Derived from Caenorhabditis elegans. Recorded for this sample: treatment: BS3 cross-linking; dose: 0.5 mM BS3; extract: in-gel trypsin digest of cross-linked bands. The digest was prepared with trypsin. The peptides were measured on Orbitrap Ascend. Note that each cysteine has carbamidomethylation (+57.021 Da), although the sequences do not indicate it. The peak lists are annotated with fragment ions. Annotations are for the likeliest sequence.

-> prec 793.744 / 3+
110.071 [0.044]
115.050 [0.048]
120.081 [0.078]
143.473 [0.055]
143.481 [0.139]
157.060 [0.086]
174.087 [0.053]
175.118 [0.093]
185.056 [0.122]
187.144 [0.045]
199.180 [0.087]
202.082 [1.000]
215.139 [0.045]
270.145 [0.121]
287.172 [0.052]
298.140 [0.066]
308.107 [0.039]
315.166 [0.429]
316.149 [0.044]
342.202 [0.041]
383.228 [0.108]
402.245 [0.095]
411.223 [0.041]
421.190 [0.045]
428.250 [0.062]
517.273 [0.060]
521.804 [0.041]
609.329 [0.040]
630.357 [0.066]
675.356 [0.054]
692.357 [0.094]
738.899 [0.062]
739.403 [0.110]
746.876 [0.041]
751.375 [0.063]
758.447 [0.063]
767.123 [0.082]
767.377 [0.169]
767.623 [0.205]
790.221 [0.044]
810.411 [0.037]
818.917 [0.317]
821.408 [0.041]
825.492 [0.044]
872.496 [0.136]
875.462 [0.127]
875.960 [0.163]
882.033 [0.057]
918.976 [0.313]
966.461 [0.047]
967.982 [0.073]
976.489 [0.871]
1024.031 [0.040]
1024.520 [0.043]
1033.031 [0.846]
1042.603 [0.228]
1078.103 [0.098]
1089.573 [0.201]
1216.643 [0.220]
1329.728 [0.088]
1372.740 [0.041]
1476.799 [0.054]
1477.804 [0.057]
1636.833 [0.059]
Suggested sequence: no peptide assigned
Neutral mass: 2378.210 Da